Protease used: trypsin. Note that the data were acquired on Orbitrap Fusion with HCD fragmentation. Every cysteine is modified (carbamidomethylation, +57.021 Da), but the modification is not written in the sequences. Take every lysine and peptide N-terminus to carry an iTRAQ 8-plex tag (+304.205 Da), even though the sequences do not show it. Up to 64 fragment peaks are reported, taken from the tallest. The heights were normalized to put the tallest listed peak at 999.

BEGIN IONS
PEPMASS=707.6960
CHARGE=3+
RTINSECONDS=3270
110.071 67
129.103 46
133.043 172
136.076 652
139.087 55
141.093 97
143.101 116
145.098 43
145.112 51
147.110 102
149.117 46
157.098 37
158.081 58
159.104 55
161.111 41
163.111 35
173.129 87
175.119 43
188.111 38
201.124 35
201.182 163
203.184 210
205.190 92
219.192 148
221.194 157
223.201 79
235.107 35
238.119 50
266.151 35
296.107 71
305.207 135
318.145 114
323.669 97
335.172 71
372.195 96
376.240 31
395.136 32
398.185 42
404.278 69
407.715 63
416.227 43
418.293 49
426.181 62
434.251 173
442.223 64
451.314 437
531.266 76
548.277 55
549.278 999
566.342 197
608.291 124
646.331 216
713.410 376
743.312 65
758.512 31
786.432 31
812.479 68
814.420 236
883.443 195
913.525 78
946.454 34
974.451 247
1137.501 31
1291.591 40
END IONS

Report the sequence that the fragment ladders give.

The precursor ion at m/z 707.6960 carries charge 3+, so its neutral mass is 2120.066 Da.

Reading the y ions from the C-terminus, with water plus a proton (19.018) as the start:
y1 451.314: +432.296 = K(+304.21)
y2 566.342: +115.028 = D
y3 713.410: +147.068 = F
y4 812.479: +99.069 = V
y5 913.525: +101.046 = T
Taking the last y ion from MH+ leaves 1207.55 = a gap that this step does not resolve

b series, reading in from the N-terminus, initial value a proton (1.007):
b1 434.251: +433.244 = E with the terminal +304.21
b2 549.278: +115.027 = D
b3 646.331: +97.053 = P
b5 814.420: +168.089 = a gap that may be A + P (this step gives no order)
b6 974.451: +160.031 = C(+57.02)
b7 1137.501: +163.050 = Y

From b 1137.501, y 913.525 and the neutral mass: 71.05 = A

These singly charged ions give only part of the sequence: EDP<gap 168.089>CYATVFDK.

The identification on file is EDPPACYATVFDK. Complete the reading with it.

168.089 = PA (calculated 168.090)
Total: 2120.071 Da calculated, 2120.066 Da from the precursor.

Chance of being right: 99%
What each peak is: [(133.043, "imm C(cam)"), (136.076, "imm Y"), (173.129, "internal-TV-CO"), (201.124, "internal-TV"), (235.107, "internal-YA"), (266.151, "internal-PPA"), (395.136, "internal-ACY"), (426.181, "internal-PPAC"), (434.251, "b1"), (451.314, "y1"), (531.266, "b2-H2O"), (549.278, "b2"), (566.342, "y2"), (646.331, "b3"), (713.410, "y3"), (812.479, "y4"), (814.420, "b5"), (913.525, "y5"), (946.454, "a6"), (974.451, "b6"), (1137.501, "b7"), (1291.591, "b9-H2O")]